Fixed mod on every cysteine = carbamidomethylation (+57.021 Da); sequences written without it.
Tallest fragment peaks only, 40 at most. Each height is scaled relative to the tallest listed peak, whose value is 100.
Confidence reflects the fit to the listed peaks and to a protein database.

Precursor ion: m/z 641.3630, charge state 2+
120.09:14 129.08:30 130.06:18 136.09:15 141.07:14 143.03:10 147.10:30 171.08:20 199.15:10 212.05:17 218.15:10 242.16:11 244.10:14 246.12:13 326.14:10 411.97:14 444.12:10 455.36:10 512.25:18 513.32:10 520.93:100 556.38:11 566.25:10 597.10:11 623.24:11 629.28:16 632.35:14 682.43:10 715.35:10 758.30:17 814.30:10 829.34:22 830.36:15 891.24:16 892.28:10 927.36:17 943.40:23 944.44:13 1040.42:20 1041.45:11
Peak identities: y(1) +K 147.10; y(2) +V 246.12; y(6) 629.28; y(7) +E 758.30; y(8) +A 829.34; y(9) +N 943.40; y(10) +P 1040.42; y(10)++ 520.93; y(11)++ +A 556.38; b(2) +LG 171.08; b(3) +A 242.16; y(1)-H2O 129.08; a(2) 143.03; precursor-H2O++ 632.35; y(9) iso1 944.44; y(10) iso1 1041.45
Candidate sequences:
1. LGAPNAEGNIVVK - 99%
Calculated monoisotopic mass: 1280.7089 Da
Precursor error: +2.0 ppm
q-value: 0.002
Protein: Costars domain-containing protein (A0A913WY05)
Position in protein: 17-29
Organism: Exaiptasia diaphana
Neutral mass: 1280.711 Da

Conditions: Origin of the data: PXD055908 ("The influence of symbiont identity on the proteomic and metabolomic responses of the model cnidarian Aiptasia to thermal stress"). The analysed material came from Exaiptasia diaphana. Experimental condition: material: host tissue fraction (symbionts removed). The peptides result from digestion with trypsin. The peptide ions were fragmented by HCD; the mass spectrometer was Orbitrap Fusion Lumos. Fragments were measured at unit resolution, so match them within 0.5 m/z.